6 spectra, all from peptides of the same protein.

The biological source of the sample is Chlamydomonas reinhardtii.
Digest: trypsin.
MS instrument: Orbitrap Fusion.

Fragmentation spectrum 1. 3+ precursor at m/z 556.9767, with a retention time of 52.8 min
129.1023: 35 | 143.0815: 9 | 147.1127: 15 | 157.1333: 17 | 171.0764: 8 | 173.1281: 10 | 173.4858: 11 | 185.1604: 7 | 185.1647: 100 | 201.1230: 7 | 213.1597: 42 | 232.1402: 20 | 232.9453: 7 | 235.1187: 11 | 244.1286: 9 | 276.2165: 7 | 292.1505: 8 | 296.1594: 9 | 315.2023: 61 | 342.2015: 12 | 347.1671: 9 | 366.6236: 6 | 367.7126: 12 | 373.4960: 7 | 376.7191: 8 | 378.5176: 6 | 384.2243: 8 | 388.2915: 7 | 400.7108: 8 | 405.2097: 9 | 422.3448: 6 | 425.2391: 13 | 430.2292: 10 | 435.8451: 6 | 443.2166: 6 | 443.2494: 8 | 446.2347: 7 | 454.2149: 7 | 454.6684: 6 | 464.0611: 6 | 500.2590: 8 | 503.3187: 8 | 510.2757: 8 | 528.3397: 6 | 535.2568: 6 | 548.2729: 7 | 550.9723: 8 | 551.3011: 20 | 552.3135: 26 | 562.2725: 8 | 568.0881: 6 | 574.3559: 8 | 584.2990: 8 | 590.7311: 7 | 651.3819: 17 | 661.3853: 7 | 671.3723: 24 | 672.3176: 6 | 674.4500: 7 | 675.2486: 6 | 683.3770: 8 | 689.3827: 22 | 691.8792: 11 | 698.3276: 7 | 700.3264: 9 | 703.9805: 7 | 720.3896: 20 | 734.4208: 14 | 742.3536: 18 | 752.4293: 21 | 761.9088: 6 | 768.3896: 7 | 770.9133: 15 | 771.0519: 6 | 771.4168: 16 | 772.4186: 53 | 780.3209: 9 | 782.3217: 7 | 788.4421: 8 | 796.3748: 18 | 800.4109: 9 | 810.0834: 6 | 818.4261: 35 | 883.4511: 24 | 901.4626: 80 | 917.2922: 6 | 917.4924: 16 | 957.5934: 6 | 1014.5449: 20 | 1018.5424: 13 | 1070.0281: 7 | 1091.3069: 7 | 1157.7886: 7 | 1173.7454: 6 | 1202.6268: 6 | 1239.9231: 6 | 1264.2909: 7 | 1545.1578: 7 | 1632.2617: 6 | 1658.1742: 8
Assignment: KTGPPAVTVEDADKLK
Estimated probability: 99%
Ions assigned:
mz,ion
147.1127,y1+
388.2915,y3+
503.3187,y4+
574.3559,y5+
689.3827,y6+
818.4261,y7+
917.4924,y8+
1018.5424,y9+
691.8792,y13++
720.3896,y14++
770.9133,y15++
384.2243,b4+
552.3135,b6+
651.3819,b7+
752.4293,b8+
376.7191,b8++
761.9088,b15++
129.1023,y1-H2O+
671.3723,y6-H2O+
800.4109,y7-H2O+
400.7108,y7-H2O++
734.4208,b8-H2O+
367.7126,b8-H2O++
550.9723,prec-H2O+++
551.3011,prec-NH3+++
771.4168,y15++ isotope

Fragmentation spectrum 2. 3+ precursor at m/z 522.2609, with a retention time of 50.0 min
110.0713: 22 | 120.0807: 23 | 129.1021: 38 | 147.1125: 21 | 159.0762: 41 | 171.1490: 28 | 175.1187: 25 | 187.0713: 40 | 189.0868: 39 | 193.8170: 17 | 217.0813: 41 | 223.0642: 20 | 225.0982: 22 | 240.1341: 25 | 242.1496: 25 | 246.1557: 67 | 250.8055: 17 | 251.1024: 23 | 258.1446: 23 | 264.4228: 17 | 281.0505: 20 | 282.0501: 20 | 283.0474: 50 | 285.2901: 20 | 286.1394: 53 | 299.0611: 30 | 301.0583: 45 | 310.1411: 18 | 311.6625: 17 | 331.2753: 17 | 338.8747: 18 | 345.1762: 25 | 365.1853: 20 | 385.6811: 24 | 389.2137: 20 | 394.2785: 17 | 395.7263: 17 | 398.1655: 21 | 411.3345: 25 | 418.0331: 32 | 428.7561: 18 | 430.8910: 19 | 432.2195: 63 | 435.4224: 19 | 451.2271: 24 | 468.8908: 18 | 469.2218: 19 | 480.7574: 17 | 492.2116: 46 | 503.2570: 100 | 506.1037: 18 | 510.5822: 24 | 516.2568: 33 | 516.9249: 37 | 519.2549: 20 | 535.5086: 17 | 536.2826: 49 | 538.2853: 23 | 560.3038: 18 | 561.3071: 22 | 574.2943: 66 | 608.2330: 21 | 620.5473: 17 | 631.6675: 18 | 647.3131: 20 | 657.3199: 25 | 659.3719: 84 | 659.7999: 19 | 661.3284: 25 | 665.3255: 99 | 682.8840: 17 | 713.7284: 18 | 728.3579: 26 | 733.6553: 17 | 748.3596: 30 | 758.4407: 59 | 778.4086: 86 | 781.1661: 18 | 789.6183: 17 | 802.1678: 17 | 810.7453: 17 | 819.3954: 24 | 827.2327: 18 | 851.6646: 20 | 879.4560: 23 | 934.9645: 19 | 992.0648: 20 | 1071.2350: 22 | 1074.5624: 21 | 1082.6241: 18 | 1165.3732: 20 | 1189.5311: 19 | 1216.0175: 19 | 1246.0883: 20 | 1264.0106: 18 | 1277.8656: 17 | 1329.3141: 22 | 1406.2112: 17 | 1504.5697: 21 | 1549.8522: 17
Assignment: SEKM[Oxidation]PPTIEFNQK
Estimated probability: 99%
Ions assigned:
mz,ion
147.1125,y1+
389.2137,y3+
536.2826,y4+
665.3255,y5+
778.4086,y6+
879.4560,y7+
217.0813,b2+
345.1762,b3+
492.2116,b4+
129.1021,y1-H2O+
258.1446,y2-NH3+
519.2549,y4-NH3+
647.3131,y5-H2O+
189.0868,a2+
516.2568,prec-H2O+++
538.2853,internal-PPTIE
120.0807,imm F

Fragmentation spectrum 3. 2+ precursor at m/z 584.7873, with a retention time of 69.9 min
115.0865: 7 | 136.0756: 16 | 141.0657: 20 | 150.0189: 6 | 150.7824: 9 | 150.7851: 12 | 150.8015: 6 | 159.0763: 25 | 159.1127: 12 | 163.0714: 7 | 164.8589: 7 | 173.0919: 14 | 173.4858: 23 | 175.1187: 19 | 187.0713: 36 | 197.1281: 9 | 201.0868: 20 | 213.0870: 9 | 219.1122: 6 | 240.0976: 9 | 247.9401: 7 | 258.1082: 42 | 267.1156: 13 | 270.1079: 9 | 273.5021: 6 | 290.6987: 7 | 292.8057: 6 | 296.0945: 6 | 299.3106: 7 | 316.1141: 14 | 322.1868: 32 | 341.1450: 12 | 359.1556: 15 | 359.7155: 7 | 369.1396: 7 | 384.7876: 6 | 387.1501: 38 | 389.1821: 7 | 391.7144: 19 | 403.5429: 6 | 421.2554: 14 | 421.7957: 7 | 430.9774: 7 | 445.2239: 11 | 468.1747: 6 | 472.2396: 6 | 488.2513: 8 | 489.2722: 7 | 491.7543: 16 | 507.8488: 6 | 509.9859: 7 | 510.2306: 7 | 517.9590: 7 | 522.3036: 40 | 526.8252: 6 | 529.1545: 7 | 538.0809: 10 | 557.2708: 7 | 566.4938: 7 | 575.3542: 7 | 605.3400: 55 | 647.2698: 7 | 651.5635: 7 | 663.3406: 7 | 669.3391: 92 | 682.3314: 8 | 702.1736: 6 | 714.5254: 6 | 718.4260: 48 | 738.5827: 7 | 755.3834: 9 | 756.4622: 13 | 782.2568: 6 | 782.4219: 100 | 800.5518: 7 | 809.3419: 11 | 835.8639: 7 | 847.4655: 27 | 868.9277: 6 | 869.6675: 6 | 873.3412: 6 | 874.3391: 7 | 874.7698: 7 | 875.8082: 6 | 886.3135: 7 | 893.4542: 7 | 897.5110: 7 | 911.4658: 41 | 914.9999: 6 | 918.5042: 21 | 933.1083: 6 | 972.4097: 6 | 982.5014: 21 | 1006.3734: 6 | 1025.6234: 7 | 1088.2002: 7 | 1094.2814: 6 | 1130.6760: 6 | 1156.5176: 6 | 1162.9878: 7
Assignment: ADAEIM[Oxidation]TVFR
Estimated probability: 99%
Ions assigned:
mz,ion
175.1187,y1+
322.1868,y2+
421.2554,y3+
522.3036,y4+
669.3391,y5+
782.4219,y6+
391.7144,y6++
911.4658,y7+
982.5014,y8+
491.7543,y8++
187.0713,b2+
258.1082,b3+
387.1501,b4+
647.2698,b6+
605.3400,y5-CH4SO+
718.4260,y6-CH4SO+
359.7155,y6-CH4SO++
847.4655,y7-CH4SO+
893.4542,y7-H2O+
918.5042,y8-CH4SO+
240.0976,b3-H2O+
369.1396,b4-H2O+
159.0763,a2+
359.1556,a4+
173.0919,internal-AE-CO
201.0868,internal-AE
316.1141,internal-DAE

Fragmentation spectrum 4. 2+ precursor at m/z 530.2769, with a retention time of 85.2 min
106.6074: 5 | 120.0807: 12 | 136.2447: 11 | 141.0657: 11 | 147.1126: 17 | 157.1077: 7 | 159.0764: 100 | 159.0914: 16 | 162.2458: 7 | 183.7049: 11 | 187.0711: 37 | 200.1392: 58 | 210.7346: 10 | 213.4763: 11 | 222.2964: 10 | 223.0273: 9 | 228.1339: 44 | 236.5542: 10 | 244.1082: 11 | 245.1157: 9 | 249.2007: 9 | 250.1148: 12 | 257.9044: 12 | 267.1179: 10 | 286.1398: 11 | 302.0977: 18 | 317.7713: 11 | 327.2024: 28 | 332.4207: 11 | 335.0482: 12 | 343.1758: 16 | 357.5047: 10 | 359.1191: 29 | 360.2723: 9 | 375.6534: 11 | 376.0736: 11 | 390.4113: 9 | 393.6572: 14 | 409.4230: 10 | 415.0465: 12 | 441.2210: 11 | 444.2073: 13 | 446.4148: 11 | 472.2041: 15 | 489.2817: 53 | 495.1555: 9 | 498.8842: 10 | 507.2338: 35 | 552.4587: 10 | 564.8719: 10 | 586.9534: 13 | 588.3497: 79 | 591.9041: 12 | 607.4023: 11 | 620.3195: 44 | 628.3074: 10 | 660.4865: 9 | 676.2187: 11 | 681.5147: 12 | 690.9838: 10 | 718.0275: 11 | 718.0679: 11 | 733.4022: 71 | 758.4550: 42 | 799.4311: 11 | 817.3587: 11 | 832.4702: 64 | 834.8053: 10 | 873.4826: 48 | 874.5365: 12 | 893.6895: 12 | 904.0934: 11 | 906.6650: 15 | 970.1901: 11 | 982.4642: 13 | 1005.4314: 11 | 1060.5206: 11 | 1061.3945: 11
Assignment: DADGIVGWVK
Estimated probability: 99%
Ions assigned:
mz,ion
147.1126,y1+
489.2817,y4+
588.3497,y5+
758.4550,y7+
873.4826,y8+
187.0711,b2+
302.0977,b3+
359.1191,b4+
472.2041,b5+
159.0764,a2+
444.2073,a5+
286.1398,internal-DGI
327.2024,internal-GIVG
343.1758,internal-VGW
159.0914,imm W

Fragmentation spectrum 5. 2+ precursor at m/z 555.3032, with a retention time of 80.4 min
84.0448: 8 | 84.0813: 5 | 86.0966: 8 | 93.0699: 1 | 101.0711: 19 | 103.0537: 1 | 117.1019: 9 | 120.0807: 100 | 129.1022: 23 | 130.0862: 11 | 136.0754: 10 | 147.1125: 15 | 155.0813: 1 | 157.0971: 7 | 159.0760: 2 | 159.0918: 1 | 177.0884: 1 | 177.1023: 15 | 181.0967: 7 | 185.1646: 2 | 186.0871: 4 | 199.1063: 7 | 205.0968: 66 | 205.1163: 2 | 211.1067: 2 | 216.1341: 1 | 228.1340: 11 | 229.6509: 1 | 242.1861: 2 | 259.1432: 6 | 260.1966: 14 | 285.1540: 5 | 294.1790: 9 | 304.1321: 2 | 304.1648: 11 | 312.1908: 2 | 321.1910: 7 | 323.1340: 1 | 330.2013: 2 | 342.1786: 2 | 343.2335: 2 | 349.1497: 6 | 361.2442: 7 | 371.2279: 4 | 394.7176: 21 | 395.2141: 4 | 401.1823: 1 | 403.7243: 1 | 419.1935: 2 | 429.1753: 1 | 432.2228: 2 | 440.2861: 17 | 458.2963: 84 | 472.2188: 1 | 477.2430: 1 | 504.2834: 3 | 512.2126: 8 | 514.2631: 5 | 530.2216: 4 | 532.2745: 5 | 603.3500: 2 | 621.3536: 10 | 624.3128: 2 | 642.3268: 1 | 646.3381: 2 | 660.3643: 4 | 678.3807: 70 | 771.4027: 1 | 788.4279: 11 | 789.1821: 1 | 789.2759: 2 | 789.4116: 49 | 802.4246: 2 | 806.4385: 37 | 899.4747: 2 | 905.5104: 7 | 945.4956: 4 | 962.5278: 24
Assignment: FGVQGYPTLK
Estimated probability: 99%
Ions assigned:
mz,ion
147.1125,y1+
260.1966,y2+
361.2442,y3+
458.2963,y4+
621.3536,y5+
678.3807,y6+
806.4385,y7+
403.7243,y7++
905.5104,y8+
962.5278,y9+
205.0968,b2+
304.1648,b3+
432.2228,b4+
129.1022,y1-H2O+
130.0862,y1-NH3+
242.1861,y2-H2O+
343.2335,y3-H2O+
440.2861,y4-H2O+
603.3500,y5-H2O+
660.3643,y6-H2O+
788.4279,y7-H2O+
789.4116,y7-NH3+
394.7176,y7-H2O++
395.2141,y7-NH3++
472.2188,b5-NH3+
177.1023,a2+
157.0971,internal-GV
181.0967,internal-PT-H2O
186.0871,internal-QG
199.1063,internal-PT
228.1340,internal-VQ
285.1540,internal-GVQ
294.1790,internal-PTL-H2O
312.1908,internal-PTL
342.1786,internal-GVQG
349.1497,internal-QGY
419.1935,internal-GYPT
84.0448,imm Q-NH3
84.0813,imm K-NH3
86.0966,imm L/I
101.0711,imm Q
120.0807,imm F
136.0754,imm Y

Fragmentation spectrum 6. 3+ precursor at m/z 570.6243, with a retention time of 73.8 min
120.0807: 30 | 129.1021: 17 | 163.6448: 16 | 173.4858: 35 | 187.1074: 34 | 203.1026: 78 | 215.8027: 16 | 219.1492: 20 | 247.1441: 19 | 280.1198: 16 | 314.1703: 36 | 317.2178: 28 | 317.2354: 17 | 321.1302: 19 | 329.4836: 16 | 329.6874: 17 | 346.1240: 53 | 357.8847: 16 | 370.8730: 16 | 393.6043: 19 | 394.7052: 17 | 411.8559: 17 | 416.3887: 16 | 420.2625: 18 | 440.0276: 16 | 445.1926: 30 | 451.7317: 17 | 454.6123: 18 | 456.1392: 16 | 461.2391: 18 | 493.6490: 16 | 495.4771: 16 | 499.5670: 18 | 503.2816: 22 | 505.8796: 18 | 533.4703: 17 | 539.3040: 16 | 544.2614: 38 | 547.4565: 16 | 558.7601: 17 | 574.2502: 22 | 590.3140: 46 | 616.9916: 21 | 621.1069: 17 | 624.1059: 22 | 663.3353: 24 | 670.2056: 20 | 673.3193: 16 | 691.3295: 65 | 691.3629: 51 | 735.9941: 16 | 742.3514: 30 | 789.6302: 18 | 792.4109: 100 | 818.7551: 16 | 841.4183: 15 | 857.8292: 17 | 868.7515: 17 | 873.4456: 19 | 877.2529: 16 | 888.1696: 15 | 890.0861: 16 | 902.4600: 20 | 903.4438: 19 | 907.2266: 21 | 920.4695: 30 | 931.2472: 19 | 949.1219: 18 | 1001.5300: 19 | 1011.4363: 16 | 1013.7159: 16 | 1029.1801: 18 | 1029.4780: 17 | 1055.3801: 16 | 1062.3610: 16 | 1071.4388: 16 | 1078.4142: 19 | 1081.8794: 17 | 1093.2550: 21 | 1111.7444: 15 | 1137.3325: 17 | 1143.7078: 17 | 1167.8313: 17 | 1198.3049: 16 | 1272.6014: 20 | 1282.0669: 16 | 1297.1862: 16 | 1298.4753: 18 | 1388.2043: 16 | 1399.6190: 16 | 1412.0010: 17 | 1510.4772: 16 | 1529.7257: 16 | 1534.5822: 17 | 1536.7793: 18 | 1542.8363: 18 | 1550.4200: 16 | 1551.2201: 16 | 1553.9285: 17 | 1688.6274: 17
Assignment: TEDVVFVQTTSADVAK
Estimated probability: 99%
Ions assigned:
mz,ion
317.2178,y3+
503.2816,y5+
590.3140,y6+
691.3629,y7+
792.4109,y8+
920.4695,y9+
346.1240,b3+
445.1926,b4+
544.2614,b5+
691.3295,b6+
129.1021,y1-H2O+
902.4600,y9-H2O+
903.4438,y9-NH3+
451.7317,y9-H2O++
1001.5300,y10-H2O+
673.3193,b6-H2O+
203.1026,a2+
663.3353,a6+
314.1703,internal-DVV
461.2391,internal-DVVF
120.0807,imm F

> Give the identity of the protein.
Protein disulfide-isomerase (PDI, O48949).

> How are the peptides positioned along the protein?
FGVQGYPTLK (119-128), DADGIVGWVK (144-153), KTGPPAVTVEDADKLK (155-170), TEDVVFVQTTSADVAK (202-217), SEKMPPTIEFNQK (258-270), ADAEIMTVFR (295-304).

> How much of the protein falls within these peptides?
The sequence coverage is 75 of 532 residues, equal to 14%.